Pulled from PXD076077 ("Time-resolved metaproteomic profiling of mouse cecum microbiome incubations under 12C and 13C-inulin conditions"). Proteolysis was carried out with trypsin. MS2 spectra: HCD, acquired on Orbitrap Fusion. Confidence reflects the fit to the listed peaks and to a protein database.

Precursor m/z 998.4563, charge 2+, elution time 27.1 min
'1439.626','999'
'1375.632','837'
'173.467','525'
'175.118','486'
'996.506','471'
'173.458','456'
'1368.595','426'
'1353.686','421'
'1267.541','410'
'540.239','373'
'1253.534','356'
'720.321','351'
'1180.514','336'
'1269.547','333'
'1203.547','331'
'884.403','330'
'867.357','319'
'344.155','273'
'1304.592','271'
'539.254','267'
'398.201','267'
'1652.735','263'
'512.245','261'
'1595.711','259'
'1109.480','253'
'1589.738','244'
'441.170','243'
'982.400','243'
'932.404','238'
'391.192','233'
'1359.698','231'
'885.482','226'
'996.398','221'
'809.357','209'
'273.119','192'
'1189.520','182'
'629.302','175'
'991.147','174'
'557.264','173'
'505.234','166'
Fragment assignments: 175.118 = y1 +R; 391.192 = y3 +SE; 505.234 = y4 +N; 720.321 = y6 +SQ; 867.357 = y7 +M(ox); 996.398 = y8 +E; 1109.480 = y9 +L; 1180.514 = y10 +A; 1267.541 = y11 +S; 1368.595 = y12 +T; 1439.626 = y13 +A; 1595.711 = y15 +GV; 1652.735 = y16 +G; 273.119 = b3 +ASN; 344.155 = b4 +A; 557.264 = b7 +GGV; 932.404 = y8-64; 1203.547 = y11-64; 1304.592 = y12-64; 1375.632 = y13-64; 441.170 = b6-17; 539.254 = b7-18; 540.239 = b7-17
Interpretation: ASNAGGVATSALEM(ox)SQNSER (99%)
Modifications: oxidation on M14
Elemental formula: C77H130N26O34S
Theoretical neutral mass: 1994.8963 Da
Precursor error: +0.9 ppm
Matched intensity: 61%
Cleavages seen: 14 of 19
Stretches of unproven order: A1-N3, G6-V7, S15-Q16, S18-E19